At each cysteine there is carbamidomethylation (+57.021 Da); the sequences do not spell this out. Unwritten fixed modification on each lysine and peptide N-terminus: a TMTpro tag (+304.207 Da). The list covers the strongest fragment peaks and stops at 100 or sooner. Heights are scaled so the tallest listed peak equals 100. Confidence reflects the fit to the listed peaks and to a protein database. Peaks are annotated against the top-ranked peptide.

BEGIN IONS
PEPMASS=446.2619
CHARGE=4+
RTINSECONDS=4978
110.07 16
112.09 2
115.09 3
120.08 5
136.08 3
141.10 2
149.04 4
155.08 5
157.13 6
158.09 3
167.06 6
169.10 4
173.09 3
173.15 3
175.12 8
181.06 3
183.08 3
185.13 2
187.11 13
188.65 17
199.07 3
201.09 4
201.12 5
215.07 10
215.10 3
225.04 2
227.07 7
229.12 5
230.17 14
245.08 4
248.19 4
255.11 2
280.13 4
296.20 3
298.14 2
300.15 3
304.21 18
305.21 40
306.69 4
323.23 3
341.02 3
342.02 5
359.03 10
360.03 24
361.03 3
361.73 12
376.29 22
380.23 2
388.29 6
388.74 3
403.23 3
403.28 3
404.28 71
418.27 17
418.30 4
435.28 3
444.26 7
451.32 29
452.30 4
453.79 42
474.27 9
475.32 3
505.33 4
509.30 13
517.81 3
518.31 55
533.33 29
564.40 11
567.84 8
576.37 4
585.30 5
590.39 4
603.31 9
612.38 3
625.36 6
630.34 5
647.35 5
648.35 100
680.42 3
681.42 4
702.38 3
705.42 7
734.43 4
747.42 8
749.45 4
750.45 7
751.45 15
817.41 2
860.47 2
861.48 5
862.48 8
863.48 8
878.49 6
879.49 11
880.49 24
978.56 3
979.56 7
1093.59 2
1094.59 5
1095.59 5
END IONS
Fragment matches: y1 (451.32); y2++ (304.21); y3++ (361.73); y4++ (418.27); y5++ (453.79); y6++ (518.31); y7++ (567.84); y8++ (625.36); b1 (404.28); b2 (533.33); b3 (648.35); b4 (747.42); y2-NH3 (590.39); y3-NH3 (705.42); y6-H2O++ (509.30); b3-H2O (630.34); a1 (376.29); a2 (505.33); int AL-CO (157.13); int EA-CO (173.09); int EA-H2O (183.08); int AL (185.13); int DV-CO (187.11); int EA (201.09); int VE-CO (201.12); int DV (215.10); int ED-H2O (227.07); int VE (229.12); int ED (245.08); int VEA (300.15); imm. R-NH3 (112.09); tag ion (305.21)
Best match: VEDVEALDRK - 99%
Mods: only the fixed ones | Chemical formula: C65[13C]14H134N16[15N]4O25 | Calculated monoisotopic mass: 1781.0180 Da | Mass error: +0.3 ppm | Intensity explained: 59% | Bonds covered: 9 of 9 | Measured neutral mass: 1781.018 Da

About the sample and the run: Sample from Homo sapiens. The peptides result from digestion with trypsin. Peptides were fragmented with HCD and the spectra were recorded on Orbitrap Exploris 480.